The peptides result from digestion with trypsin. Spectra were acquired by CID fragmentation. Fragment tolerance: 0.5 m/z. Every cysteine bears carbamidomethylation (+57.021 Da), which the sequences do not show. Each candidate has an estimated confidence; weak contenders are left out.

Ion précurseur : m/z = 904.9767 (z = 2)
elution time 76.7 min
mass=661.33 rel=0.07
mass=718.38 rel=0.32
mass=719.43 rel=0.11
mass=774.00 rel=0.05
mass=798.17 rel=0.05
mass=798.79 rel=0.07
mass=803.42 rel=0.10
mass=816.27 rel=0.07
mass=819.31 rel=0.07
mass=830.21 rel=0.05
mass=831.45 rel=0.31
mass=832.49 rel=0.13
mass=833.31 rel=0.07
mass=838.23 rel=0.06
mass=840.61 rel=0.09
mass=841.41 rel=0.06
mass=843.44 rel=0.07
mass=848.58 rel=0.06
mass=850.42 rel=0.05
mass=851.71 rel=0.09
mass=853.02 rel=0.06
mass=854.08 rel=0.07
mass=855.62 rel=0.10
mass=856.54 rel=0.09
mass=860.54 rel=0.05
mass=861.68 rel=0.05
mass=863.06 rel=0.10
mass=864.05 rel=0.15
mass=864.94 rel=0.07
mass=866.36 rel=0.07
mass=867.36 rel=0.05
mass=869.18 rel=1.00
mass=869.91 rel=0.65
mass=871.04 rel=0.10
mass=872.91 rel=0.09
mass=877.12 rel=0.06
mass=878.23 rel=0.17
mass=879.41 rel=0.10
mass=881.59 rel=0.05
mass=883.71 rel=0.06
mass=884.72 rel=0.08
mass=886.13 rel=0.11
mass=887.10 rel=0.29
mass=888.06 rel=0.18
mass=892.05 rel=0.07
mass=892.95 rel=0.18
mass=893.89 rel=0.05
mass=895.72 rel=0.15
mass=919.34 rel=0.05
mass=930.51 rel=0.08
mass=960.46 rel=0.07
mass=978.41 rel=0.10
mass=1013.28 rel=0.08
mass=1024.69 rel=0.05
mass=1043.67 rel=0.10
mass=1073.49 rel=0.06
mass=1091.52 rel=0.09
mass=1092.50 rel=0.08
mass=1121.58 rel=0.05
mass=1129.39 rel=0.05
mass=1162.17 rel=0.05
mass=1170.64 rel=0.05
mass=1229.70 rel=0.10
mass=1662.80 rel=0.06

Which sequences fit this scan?
- LESSYGELVIGCILQK, probability 99%

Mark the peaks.
y6 = 718.38, y7 = 831.45, y7 isotope = 832.49, y6 isotope = 719.43, b8 = 879.41, y9 = 1043.67, y11 = 1229.70, b9 = 978.41, b10 = 1091.52, y8 = 930.51, b10 isotope = 1092.50, y5 = 661.33, b9-H2O = 960.46, b10-H2O = 1073.49, b15 = 1662.80, y15 2+ = 848.58